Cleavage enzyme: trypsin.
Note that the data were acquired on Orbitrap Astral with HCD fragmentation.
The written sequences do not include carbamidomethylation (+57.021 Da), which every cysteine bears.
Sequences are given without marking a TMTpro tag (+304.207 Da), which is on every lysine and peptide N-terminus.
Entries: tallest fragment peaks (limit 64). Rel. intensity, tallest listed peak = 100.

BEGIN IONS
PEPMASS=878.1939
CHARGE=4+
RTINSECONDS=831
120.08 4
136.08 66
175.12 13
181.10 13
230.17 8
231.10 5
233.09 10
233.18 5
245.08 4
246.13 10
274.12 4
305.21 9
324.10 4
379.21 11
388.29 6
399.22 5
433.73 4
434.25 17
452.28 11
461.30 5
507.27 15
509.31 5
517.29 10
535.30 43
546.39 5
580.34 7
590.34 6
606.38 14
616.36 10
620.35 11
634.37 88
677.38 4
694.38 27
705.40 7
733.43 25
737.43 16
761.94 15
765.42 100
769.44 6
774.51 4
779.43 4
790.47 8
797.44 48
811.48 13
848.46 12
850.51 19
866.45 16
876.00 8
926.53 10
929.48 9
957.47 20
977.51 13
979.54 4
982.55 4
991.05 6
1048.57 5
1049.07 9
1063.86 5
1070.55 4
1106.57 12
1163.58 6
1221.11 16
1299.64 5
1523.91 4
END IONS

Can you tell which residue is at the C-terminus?
It is arginine (R).

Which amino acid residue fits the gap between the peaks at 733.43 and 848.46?
Gap of 115.03 observed, consistent with residue mass 115.03 for aspartate (D).

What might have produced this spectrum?
ETVYCLNDDDETEVLKEDIIQGFR
P(correct): 99%
Could also be: none found

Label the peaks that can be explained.
immonium F 120.08, immonium Y 136.08, y1 175.12, int(ET) 231.10, int(DE) 245.08, int(CL-28) 246.13, int(CL) 274.12, cleaved tag 305.21, int(YC) 324.10, y3 379.21, b1 434.25, y4 507.27, b2-18 517.29, b2 535.30, int(LK) 546.39, a3 606.38, b3-18 616.36, y5 620.35, b3 634.37, int(KED) 677.38, y9^2 705.40, y6 733.43, y10^2 761.94, a4 769.44, b4-18 779.43, b4 797.44, y11^2 811.48, y7 848.46, y12^2 876.00, y13^2 926.53, b5 957.47, y8 977.51, y14-17^2 982.55, y14^2 991.05, y15^2 1048.57, y15^2 isotope 1049.07, b6 1070.55, y17^2 1163.58, b8 1299.64

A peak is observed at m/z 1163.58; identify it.
For m/z 1163.58, the assignment is y17^2: the last 17 residues (DDDETEVLKEDIIQGFR), charge 2+.

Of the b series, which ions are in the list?
b1, b2, b3, b4, b5, b6 and b8.